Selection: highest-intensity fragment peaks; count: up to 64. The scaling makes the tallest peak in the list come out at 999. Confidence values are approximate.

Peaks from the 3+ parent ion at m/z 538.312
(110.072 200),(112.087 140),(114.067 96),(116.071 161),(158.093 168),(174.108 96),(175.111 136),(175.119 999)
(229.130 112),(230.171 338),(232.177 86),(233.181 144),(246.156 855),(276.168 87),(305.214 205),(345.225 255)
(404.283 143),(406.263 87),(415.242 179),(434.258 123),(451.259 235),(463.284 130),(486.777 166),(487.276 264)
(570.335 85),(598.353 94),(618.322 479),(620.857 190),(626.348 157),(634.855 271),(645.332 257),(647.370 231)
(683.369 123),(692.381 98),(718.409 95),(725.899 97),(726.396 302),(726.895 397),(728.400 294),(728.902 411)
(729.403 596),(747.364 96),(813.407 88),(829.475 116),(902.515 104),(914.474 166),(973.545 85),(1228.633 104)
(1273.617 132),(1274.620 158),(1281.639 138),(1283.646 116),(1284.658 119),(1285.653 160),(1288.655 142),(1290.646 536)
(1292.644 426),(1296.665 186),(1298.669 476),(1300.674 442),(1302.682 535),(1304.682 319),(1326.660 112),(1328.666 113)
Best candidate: [TMTpro]-EK[TMTpro]EGSEVAR
Est. probability: 99%
Chemical formula: C56[13C]14H119N15[15N]4O23
Calculated mass: 1611.9077 Da
Matched intensity: 27%
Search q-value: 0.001
Protein match: Vacuolar protein sorting-associated protein 53 homolog (Vps53, Q8CCB4)
Labelled peaks: {"immonium R-NH3": 112.09, "y1-NH3": 158.09, "y1": 175.12, "y2-NH3": 229.13, "y2": 246.16, "whole tag": 305.21, "y3": 345.23, "a1": 406.26, "b1": 434.26, "b5²⁺": 570.34, "y6": 618.32, "b6²⁺": 634.86, "y7": 747.36}

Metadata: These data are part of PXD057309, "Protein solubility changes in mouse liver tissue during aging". Source organism: Mus musculus. The proteins had been digested by trypsin. MS/MS on Orbitrap Exploris 480, fragmentation by HCD.